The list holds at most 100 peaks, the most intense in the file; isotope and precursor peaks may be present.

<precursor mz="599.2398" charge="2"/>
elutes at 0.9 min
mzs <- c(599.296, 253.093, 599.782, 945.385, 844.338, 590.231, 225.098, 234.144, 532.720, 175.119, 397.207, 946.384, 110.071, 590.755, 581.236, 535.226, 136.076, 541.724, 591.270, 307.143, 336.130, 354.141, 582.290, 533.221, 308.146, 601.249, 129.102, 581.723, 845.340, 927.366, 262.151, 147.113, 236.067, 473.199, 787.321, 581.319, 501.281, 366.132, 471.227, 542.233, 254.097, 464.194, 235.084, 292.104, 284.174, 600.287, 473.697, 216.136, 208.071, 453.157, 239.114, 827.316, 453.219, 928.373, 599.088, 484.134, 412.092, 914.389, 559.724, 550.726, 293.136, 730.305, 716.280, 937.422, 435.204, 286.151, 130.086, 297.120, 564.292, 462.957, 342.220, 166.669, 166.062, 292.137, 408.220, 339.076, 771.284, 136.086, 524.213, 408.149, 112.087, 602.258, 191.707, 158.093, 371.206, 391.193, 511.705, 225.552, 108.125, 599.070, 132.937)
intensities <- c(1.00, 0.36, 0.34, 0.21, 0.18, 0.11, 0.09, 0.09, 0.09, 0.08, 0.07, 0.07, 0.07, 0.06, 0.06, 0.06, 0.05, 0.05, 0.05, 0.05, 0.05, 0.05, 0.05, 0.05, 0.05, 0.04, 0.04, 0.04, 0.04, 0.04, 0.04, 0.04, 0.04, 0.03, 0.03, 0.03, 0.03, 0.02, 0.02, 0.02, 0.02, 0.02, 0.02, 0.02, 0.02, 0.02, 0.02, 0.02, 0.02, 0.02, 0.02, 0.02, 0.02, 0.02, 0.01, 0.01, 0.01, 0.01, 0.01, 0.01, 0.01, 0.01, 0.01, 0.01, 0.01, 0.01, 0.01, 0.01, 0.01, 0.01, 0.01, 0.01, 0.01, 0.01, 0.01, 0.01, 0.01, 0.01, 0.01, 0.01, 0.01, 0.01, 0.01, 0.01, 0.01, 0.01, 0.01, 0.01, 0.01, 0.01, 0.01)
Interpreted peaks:
175.119  y1 +R
464.194  y3 +C[+57.0215]E
601.249  y4 +H
730.305  y5 +E
787.321  y6 +G
844.338  y7 +G
945.385  y8 +T
473.199  y8(2+)
541.724  y9(2+) +H
253.093  b2 +DH
354.141  b3 +T
158.093  y1-NH3
286.151  y2-H2O
827.316  y7-NH3
927.366  y8-H2O
532.720  y9-H2O(2+)
235.084  b2-H2O
336.130  b3-H2O
716.280  b7-H2O
225.098  a2
590.231  prec-H2O(2+)
239.114  int(HT)
110.071  H immonium
112.087  R-NH3 immonium
254.097  b2 iso1
473.697  y8(2+) iso1
533.221  y9-H2O(2+) iso1
602.258  y4 iso1
845.340  y7 iso1
928.373  y8-H2O iso1
946.384  y8 iso1
Interpretation: DHTGGEHC[+57.0215]ER [0.99]
Elemental formula: C45H68N18O19S | Monoisotopic mass: 1196.4629 Da | Cleavages seen: 8 of 9 | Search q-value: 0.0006 | From protein: Laminin subunit beta-2 (LAMB2, P55268) | Protein positions: 898-907 | Stretches of unproven order: C8-E9

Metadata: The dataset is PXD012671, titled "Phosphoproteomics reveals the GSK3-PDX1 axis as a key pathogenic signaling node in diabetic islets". The study's record names Homo sapiens and Mus musculus. The sample: material: pancreatic islets. Protein digestion was performed with trypsin. Instrument = Q Exactive; fragmentation = HCD.